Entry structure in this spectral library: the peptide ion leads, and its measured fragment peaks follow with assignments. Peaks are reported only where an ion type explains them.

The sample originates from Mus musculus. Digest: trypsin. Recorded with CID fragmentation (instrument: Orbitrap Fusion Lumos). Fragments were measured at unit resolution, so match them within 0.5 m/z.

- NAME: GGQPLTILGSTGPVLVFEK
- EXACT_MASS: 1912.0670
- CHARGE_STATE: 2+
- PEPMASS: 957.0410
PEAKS
423.3[27] = y3;
522.4[12] = y4;
635.4[14] = y5;
649.4[18] = b7-H2O;
667.4[22] = b7;
762.5[24] = b8-H2O;
780.5[44] = b8;
781.6[11] = b8 isotope;
831.6[31] = y7;
832.6[12] = y7 isotope;
836.1[54] = y16 2+;
837.5[25] = b9;
838.6[9] = b9 isotope;
888.5[90] = y8;
889.6[23] = y8 isotope;
900.2[14] = y17 2+;
906.5[13] = b10-H2O;
947.8[44] = p-H2O 2+;
989.6[43] = y9;
990.5[14] = y9 isotope;
1007.6[26] = b11-H2O;
1025.6[31] = b11;
1076.6[43] = y10;
1077.7[10] = y10 isotope;
1082.5[19] = b12;
1083.5[9] = b12 isotope;
1133.6[100] = y11;
1134.6[32] = y11 isotope;
1246.7[77] = y12;
1247.7[25] = y12 isotope;
1359.8[12] = y13;
1361.0[10] = y13 isotope;
1391.7[10] = b15;
1460.8[12] = y14;
1490.9[33] = b16;
1491.9[10] = b16 isotope
$$$$
Estimated probability: 99%